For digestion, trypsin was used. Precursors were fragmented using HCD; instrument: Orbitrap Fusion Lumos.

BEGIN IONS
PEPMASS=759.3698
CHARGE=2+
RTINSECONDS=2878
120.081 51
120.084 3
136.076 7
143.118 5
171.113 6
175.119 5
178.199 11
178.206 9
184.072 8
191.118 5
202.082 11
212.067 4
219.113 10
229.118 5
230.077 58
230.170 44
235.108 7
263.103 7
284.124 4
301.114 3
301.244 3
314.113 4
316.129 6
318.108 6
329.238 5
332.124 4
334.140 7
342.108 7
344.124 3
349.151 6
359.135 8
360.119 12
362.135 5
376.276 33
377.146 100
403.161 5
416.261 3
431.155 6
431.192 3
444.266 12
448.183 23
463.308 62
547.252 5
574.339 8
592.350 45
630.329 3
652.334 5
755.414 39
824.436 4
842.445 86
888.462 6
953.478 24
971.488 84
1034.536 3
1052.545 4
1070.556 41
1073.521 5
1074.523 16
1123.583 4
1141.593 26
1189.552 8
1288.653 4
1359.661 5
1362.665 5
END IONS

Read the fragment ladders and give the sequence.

The precursor ion at m/z 759.3698 carries charge 2+, so its neutral mass is 1516.725 Da.

Here is the y series, read from the C-terminus and starting from water plus a proton (19.018):
y1 376.276: +357.258 = K(+229.16)
y2 463.308: +87.032 = S
y3 592.350: +129.042 = E
y4 755.414: +163.064 = Y
y5 842.445: +87.031 = S
y6 971.488: +129.043 = E
y7 1070.556: +99.068 = V
y8 1141.593: +71.037 = A
y9 1288.653: +147.060 = F
MH+ minus the last y ion: 229.08 = maybe D + N; order not shown

Here is the b series, read from the N-terminus and starting from a proton (1.007):
b2 230.077: +229.070 = maybe D + N; order not shown
b3 377.146: +147.069 = F
b4 448.183: +71.037 = A
b5 547.252: +99.069 = V

Sequence with mass gaps: {229.070}FAVESYESK[TMT6plex].

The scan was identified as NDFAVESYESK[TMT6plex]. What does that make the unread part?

- ND: calculated 229.070, observed 229.070
The peptide's calculated mass is 1516.725 Da.

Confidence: 0.99
Peak identities: 120.081 is immonium F; 136.076 is immonium Y; 143.118 is int AV-CO; 171.113 is int AV; 191.118 is int FA-CO; 202.082 is a2+; 212.067 is b2-H2O+; 219.113 is int FA; 229.118 is int VE; 230.077 is b2+; 230.170 is whole tag; 235.108 is int DF-CO; 263.103 is int DF; 334.140 is int DFA; 349.151 is a3+; 359.135 is b3-H2O+; 360.119 is b3-NH3+; 376.276 is y1+; 377.146 is b3+; 431.155 is b4-NH3+; 448.183 is b4+; 463.308 is y2+; 547.252 is b5+; 574.339 is y3-H2O+; 592.350 is y3+; 755.414 is y4+; 824.436 is y5-H2O+; 842.445 is y5+; 953.478 is y6-H2O+; 971.488 is y6+; 1052.545 is y7-H2O+; 1070.556 is y7+; 1123.583 is y8-H2O+; 1141.593 is y8+; 1288.653 is y9+